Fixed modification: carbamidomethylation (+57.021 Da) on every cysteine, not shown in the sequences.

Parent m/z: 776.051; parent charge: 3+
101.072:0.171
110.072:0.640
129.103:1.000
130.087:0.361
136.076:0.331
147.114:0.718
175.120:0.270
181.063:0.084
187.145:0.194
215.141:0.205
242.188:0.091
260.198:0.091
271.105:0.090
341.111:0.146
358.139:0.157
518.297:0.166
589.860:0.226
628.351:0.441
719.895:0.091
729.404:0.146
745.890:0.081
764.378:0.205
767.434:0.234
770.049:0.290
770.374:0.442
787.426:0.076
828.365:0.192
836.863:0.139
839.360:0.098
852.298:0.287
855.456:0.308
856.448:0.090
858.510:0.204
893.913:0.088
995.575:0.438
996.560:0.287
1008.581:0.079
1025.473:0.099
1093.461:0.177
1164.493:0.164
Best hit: QDNCVHDLQAHNKEIYTIK (confidence 90%)
Formula: C99H156N30O33S
Bonds covered: 5 of 18
From protein: F-box-like/WD repeat-containing protein TBL1XR1 (TBL1XR1, Q9BZK7)
Taxon: Homo sapiens
Observed mass: 2325.131 Da
Stretches of unproven order: Q1-N3, C4-V5, H6-H11, N12-T17
Ions assigned: y1 +K = 147.11, y2 +I = 260.20, y8 = 1008.58, y14(2+) = 855.46, b3 +QDN = 358.14, y1-H2O = 129.10, y1-NH3 = 130.09, y2-H2O = 242.19, b3-NH3 = 341.11, b7-NH3 = 852.30, b10-NH3 = 1164.49, b14-NH3(2+) = 836.86, b17-NH3(2+) = 1025.47, a1 = 101.07, precursor-H2O(3+) = 770.05, precursor-NH3(3+) = 770.37, internal-TI-CO = 187.15, internal-TI = 215.14, imm(H) = 110.07, imm(Y) = 136.08

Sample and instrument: The sample derives from Homo sapiens. Sample details: material: cell line; strain: IOSE397. The proteins were cleaved with trypsin. Fragmentation mode: HCD.